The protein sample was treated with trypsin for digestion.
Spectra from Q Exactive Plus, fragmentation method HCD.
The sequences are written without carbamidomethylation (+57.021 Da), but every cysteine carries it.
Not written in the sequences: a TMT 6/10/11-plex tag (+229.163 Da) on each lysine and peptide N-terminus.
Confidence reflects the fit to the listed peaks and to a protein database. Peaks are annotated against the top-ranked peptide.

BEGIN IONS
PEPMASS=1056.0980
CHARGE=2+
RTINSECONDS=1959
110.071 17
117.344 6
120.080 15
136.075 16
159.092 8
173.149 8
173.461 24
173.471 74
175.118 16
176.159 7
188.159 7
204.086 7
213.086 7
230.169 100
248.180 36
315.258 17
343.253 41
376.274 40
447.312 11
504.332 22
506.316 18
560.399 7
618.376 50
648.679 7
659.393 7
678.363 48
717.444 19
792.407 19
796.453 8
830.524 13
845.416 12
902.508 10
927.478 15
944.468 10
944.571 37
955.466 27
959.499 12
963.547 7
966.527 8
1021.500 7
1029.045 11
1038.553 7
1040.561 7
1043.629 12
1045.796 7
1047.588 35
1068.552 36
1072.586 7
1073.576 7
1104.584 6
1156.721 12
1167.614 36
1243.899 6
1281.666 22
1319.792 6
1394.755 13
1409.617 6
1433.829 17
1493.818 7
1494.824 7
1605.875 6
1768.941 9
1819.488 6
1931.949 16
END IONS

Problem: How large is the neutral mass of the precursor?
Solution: 2110.181 Da, i.e. (m/z − 1.00728) × 2.

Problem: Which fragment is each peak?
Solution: 376.274 [y1 +K] | 504.332 [y2 +Q] | 618.376 [y3 +N] | 717.444 [y4 +V] | 830.524 [y5 +L] | 944.571 [y6 +N] | 1043.629 [y7 +V] | 1156.721 [y8 +L] | 1319.792 [y9 +Y] | 1433.829 [y10 +N] | 1605.875 [y12 +GD] | 1768.941 [y13 +Y] | 343.253 [b1 +L] | 506.316 [b2 +Y] | 678.363 [b4 +GD] | 792.407 [b5 +N] | 955.466 [b6 +Y] | 1068.552 [b7 +L] | 1167.614 [b8 +V] | 1281.666 [b9 +N] | 1394.755 [b10 +L] | 1493.818 [b11 +V] | 315.258 [a1] | 927.478 [a6] | 1040.561 [a7] | 1047.588 [precursor-NH3^2+] | 136.075 [Imm-Y] | 230.169 [whole tag] | 1494.824 [b11 isotope]

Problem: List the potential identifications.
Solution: LYGDNYLVNLVNQK (0.99)

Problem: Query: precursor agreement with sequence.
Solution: We calculate m/z 1056.0987, so the error is -0.7 ppm.

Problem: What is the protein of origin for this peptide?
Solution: Putative recessive suppressor of secretory protein (CTHT_0073800, G0SHY3, Chaetomium thermophilum), residues 324 to 337.